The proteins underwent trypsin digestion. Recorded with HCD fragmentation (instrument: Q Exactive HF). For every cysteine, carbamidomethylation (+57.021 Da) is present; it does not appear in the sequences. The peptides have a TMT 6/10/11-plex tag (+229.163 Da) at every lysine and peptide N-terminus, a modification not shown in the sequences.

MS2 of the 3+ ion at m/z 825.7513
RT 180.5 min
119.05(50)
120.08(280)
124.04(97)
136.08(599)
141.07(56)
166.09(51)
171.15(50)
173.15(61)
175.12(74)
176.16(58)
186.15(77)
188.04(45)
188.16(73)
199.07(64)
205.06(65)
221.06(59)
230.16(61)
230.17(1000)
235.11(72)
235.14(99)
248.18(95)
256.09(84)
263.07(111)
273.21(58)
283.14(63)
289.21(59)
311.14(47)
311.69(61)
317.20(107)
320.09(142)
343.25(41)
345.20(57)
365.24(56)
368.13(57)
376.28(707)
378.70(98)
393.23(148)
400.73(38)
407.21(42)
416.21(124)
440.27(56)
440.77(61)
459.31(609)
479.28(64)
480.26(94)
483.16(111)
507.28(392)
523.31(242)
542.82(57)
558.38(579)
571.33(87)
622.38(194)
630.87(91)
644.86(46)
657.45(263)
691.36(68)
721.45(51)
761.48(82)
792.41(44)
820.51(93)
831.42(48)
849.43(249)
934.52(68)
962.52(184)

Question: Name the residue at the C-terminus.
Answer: K = lysine.

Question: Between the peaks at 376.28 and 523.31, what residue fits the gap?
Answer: The two peaks differ by 147.03; this matches methionine (M) with oxidation, residue mass 147.04.

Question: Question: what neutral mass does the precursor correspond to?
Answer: 2474.232 Da, where the mass equals 3 times (m/z − 1.00728).

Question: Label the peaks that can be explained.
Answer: [(376.28, "y1"), (523.31, "y2"), (622.38, "y3"), (311.69, "y3(2+)"), (721.45, "y4"), (393.23, "b1"), (507.28, "b2"), (691.36, "b4"), (792.41, "b5"), (849.43, "b6"), (962.52, "b7"), (459.31, "y2-CH4SO"), (558.38, "y3-CH4SO"), (657.45, "y4-CH4SO"), (820.51, "y5-CH4SO"), (831.42, "b6-H2O"), (365.24, "a1"), (479.28, "a2"), (934.52, "a7"), (320.09, "internal-GM(ox)D"), (368.13, "internal-YGM(ox)"), (483.16, "internal-YGM(ox)D"), (120.08, "F immonium"), (136.08, "Y immonium"), (230.17, "tag ion")]

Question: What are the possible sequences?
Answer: YNPSTGIYGM(ox)DFYVVM(ox)K (very strong)

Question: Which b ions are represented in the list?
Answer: b1, b2, b4, b5, b6 and b7.

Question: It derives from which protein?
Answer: 50S ribosomal protein L5, chloroplastic (EHUX00137_LOCUS16569, A0A7S3S9A7), residues 136 to 152 (other genes whose proteins hold it: 1).